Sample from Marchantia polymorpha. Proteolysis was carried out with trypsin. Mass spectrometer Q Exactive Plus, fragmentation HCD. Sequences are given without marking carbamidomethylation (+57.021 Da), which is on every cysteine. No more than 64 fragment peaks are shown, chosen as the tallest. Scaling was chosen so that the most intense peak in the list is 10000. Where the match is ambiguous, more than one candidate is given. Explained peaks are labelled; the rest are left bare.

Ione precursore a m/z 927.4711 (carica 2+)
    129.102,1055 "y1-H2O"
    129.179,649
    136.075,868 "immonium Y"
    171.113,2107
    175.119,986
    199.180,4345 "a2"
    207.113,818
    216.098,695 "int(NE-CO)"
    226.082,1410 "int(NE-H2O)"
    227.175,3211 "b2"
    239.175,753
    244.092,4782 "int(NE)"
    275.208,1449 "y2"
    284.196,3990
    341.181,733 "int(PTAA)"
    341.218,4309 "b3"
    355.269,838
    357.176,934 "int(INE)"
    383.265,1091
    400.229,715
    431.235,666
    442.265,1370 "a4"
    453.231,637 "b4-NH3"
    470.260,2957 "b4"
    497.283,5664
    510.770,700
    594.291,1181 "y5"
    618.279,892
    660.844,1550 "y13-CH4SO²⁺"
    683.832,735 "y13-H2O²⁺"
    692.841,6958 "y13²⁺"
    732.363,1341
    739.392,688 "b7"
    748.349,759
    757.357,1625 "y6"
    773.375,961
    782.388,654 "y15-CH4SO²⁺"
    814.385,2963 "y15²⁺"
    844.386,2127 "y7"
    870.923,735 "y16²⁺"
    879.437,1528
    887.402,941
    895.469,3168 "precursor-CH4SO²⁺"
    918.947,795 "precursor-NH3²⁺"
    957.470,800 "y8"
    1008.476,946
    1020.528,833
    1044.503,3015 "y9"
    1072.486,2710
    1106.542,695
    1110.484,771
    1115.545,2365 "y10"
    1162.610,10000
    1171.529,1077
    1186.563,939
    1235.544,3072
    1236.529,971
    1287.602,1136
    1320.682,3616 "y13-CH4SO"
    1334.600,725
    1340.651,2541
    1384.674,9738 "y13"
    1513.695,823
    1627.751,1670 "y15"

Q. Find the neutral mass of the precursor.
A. By the relation M = (m/z − 1.00728) × 2, M is 1852.928 Da.

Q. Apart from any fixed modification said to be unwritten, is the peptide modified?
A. Yes, oxidation on M14.

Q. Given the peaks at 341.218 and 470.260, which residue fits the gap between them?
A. A difference of 129.042 is observed; it matches glutamate (E), residue mass 129.043.

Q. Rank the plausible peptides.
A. IINEPTAASLSYGM(ox)DKK (0.99)

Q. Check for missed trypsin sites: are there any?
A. Yes, 1; the enzyme did not cut after K16.

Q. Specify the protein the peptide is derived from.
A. Uncharacterized protein (AXG93_1962s1700, A0A176WF98), residues 232 to 248.

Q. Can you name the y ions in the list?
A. y2, y5, y6, y7, y8, y9, y10, y13, y15 and y16.